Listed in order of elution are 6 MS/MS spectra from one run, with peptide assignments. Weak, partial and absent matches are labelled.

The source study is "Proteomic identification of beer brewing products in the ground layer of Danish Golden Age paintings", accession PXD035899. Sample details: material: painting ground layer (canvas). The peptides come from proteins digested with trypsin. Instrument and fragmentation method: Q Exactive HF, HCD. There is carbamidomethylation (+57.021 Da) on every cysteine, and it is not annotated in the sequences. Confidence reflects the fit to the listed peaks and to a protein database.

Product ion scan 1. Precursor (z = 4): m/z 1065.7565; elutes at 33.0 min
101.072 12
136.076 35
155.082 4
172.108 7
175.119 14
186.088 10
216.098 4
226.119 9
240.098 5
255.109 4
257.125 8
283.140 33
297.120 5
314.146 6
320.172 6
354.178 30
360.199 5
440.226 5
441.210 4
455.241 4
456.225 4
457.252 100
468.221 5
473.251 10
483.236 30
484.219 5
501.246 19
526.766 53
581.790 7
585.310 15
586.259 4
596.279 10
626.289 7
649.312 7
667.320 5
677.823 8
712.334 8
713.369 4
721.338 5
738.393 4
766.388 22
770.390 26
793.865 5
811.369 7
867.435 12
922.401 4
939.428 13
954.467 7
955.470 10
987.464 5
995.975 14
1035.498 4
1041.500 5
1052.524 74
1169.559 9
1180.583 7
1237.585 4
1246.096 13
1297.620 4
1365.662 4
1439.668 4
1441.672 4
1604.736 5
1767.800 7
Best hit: RYYPSVTSSQQGSYYPGQAFPQQSGQGQQPGQGQQPGQR as its M+2 isotope
Confidence: 0.98
Calculated monoisotopic mass: 4256.9649 Da; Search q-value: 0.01; Measured neutral mass: 4258.997 Da (M+2 peak)
Peak labels: 101.072 imm Q, 136.076 imm Y, 155.082 internal-PG, 175.119 y1+, 186.088 internal-QG, 216.098 internal-SQ, 226.119 internal-PQ, 257.125 internal-QQ, 283.140 internal-PGQ, 314.146 internal-QQG, 320.172 b2+, 354.178 internal-PQQ, 360.199 y3+, 440.226 y4-NH3+, 441.210 internal-PQQS, 455.241 a3+, 457.252 y4+, 468.221 internal-PGQGQ, 483.236 b3+, 501.246 internal-FPQQ, 526.766 y10++, 585.310 y5+, 596.279 internal-PGQGQQ, 626.289 internal-PQQSGQ, 649.312 b11++, 667.320 b5+, 677.823 b12++, 712.334 b13-H2O++, 713.369 y6+, 721.338 b13++, 738.393 a6+, 766.388 b6+, 770.390 y7+, 793.865 b14-H2O++, 867.435 b7+, 954.467 b8+, 955.470 y9+, 987.464 y19-NH3++, 995.975 y19++, 1035.498 y10-NH3+, 1041.500 b9+, 1052.524 y10+, 1169.559 b10+, 1180.583 y11+, 1237.585 y24-NH3++, 1246.096 y24++, 1297.620 b11+, 1365.662 y13+, 1441.672 b13+, 1604.736 b14+, 1767.800 b15+

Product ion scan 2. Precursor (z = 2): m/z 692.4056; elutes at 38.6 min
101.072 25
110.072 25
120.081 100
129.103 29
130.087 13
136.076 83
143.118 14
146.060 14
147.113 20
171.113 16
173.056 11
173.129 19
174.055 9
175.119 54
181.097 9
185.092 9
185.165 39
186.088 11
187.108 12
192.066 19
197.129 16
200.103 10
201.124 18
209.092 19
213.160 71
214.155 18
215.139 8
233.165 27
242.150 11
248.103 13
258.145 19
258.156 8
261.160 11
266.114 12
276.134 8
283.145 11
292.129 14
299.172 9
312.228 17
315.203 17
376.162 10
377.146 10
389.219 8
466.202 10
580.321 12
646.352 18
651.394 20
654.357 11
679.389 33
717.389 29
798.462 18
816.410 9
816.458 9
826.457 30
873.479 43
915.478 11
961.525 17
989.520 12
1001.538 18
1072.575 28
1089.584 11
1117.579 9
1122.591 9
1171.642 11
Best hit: no confident match
Measured neutral mass: 1382.797 Da

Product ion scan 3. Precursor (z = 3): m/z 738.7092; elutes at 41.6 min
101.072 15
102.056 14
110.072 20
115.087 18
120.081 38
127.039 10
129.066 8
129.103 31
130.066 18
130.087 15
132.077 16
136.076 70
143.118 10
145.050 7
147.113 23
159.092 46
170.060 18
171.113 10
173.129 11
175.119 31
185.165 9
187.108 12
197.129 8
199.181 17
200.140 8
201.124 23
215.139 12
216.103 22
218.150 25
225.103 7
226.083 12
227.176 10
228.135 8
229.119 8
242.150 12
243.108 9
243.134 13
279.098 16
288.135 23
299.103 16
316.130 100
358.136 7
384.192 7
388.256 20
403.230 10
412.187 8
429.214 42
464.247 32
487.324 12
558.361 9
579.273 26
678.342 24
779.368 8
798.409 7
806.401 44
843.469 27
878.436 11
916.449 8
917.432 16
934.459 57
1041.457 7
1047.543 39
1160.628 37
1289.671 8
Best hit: NQDFIEATREPSITFM(+15.99)VAK as its M+1 isotope
Confidence: 0.90
Calculated monoisotopic mass: 2212.0834 Da; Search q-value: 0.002; Measured neutral mass: 2213.106 Da (M+1 peak)
Peak labels: 101.072 imm Q, 102.056 imm E, 120.081 imm F, 129.103 y1-H2O+, 130.087 y1-NH3+, 147.113 y1+, 200.140 y2-H2O+, 201.124 y2-NH3+, 218.150 y2+, 226.083 b2-NH3+, 243.108 b2+, 358.136 b3+, 798.409 y14++

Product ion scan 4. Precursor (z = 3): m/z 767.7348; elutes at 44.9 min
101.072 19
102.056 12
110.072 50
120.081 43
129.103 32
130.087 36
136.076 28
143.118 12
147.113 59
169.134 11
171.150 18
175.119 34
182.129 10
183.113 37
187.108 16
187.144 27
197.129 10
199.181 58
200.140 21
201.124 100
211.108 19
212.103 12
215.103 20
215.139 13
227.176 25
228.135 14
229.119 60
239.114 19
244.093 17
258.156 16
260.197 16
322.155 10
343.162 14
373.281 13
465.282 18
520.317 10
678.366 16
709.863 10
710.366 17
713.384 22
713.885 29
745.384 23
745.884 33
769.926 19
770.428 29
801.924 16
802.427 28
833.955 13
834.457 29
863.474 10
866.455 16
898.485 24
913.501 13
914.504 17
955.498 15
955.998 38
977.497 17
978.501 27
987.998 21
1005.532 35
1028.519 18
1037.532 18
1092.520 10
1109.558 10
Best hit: QVVDQQ(+0.98)LAGRLPWSTGLQ(+0.98)M(+15.99)R
Confidence: 0.70
Runners-up: QVVDQ(+0.98)QLAGRLPWSTGLQ(+0.98)M(+15.99)R, 0.05
Same sequence; the site is what is uncertain.
Measured neutral mass: 2300.183 Da
Peak labels (first sequence): 101.072 a1+, 175.119 y1+, 200.140 a2+, 211.108 b2-NH3+, 228.135 b2+, 258.156 y2-CH4SO+, 322.155 y2+, 709.863 y12++, 713.384 y13-CH4SO++, 713.885 y13-CH4SO++ iso1, 745.384 y13++, 745.884 y13++ iso1, 769.926 y14-CH4SO++, 770.428 y14-CH4SO++ iso1, 801.924 y14++, 802.427 y14++ iso1, 866.455 y15++, 955.998 y17-CH4SO++, 987.998 y17++, 1005.532 y18-CH4SO++, 1028.519 y18-H2O++, 1037.532 y18++, 1092.520 y9+

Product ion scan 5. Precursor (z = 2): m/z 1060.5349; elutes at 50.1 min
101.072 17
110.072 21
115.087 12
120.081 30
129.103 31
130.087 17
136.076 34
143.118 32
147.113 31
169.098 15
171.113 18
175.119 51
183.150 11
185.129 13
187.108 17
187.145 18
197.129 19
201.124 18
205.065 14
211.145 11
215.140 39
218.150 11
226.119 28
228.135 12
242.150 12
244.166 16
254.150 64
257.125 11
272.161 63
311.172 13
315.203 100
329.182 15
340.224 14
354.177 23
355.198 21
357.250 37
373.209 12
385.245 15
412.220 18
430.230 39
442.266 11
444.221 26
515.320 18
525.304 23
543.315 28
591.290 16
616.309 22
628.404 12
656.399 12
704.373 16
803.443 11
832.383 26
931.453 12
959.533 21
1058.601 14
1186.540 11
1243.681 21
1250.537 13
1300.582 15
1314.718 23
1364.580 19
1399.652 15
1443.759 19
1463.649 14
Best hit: LTGITGIVNGM(+15.99)DVSEWDPAK as its M+1 isotope
Confidence: 0.98
Calculated monoisotopic mass: 2118.0303 Da; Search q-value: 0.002; Measured neutral mass: 2119.055 Da (M+1 peak)
Peak labels: 129.103 y1-H2O+, 130.087 y1-NH3+, 143.118 internal-GI-CO, 147.113 y1+, 169.098 internal-PA, 171.113 internal-GI, 187.108 internal-VS, 187.145 a2+, 197.129 b2-H2O+, 201.124 y2-NH3+, 205.065 internal-GM(+15.99), 215.140 b2+, 218.150 y2+, 244.166 a3+, 254.150 b3-H2O+, 272.161 b3+, 315.203 y3+, 329.182 internal-GITG, 357.250 a4+, 373.209 internal-TGIT, 385.245 b4+, 412.220 y4-H2O+, 430.230 y4+, 515.320 a6+, 525.304 b6-H2O+, 543.315 b6+, 616.309 y5+, 628.404 a7+, 656.399 b7+, 832.383 y7+, 931.453 y8+, 1186.540 y11-CH4SO+, 1250.537 y11+, 1300.582 y12-CH4SO+, 1364.580 y12+, 1399.652 y13-CH4SO+, 1463.649 y13+

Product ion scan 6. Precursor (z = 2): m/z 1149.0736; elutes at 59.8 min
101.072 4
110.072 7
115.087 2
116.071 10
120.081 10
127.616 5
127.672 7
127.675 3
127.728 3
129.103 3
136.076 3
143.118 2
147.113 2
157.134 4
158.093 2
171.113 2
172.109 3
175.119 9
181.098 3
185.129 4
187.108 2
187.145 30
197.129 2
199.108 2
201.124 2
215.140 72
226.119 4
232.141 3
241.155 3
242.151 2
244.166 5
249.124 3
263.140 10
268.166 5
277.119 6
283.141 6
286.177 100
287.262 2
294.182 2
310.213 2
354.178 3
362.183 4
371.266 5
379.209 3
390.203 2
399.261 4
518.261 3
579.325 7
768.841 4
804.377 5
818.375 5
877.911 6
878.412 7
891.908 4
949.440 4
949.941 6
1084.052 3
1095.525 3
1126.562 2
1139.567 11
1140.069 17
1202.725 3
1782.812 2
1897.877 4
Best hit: EFIAGIVGREECNLETVFGR as its M+1 isotope
Confidence: 0.85
Runners-up: EFIAGIVGREECN(+0.98)LETVFGR, 0.05
The 1 Da shift has two readings: isotope or deamidation.
Calculated monoisotopic mass: 2295.1318 Da; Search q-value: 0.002; Measured neutral mass: 2296.133 Da (M+1 peak)
Peak labels (first sequence): 120.081 imm F, 158.093 y1-NH3+, 175.119 y1+, 232.141 y2+, 249.124 a2+, 277.119 b2+, 362.183 y3-NH3+, 379.209 y3+, 390.203 b3+, 518.261 b5+, 579.325 y5+, 1084.052 y19++, 1095.525 y9+, 1139.567 p-H2O++, 1140.069 p-NH3++